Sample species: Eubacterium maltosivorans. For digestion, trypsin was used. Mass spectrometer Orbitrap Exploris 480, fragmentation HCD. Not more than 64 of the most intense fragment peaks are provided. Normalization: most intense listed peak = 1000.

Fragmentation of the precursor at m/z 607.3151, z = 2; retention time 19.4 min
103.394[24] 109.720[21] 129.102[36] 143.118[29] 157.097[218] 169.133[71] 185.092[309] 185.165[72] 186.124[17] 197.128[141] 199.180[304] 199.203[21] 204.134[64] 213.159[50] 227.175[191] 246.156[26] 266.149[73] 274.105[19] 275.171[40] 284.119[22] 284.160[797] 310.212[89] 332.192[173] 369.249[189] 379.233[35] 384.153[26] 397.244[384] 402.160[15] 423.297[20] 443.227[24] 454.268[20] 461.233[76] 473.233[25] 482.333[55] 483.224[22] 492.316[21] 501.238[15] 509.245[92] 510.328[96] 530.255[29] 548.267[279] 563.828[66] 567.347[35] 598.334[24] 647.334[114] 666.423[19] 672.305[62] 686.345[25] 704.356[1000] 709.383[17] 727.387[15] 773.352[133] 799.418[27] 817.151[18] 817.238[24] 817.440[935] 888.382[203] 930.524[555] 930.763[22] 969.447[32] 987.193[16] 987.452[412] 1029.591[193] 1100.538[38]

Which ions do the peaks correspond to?
- y_5, 509.245
- y_6 +Y, 672.305
- y_7 +T, 773.352
- y_8 +D, 888.382
- y_9 +V, 987.452
- y_10 +I, 1100.538
- b_2 +II, 227.175
- y_9-H2O, 969.447
- a_2, 199.180

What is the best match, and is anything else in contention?
IIVDTYGGYGR (99%)
Likely interfering peptide: SPVILGVSEGAGK, charge 2, m/z 607.34; its peaks: b_2 185.092, y_2 204.134, y_3 275.171, b_3 284.160, y_4 332.192, b_4 397.244, y_5 461.233, b_5 510.328, y_6 548.267, b_6 567.347, y_7 647.334, y_8 704.356, y_9 817.440, y_10 930.524, y_11 1029.591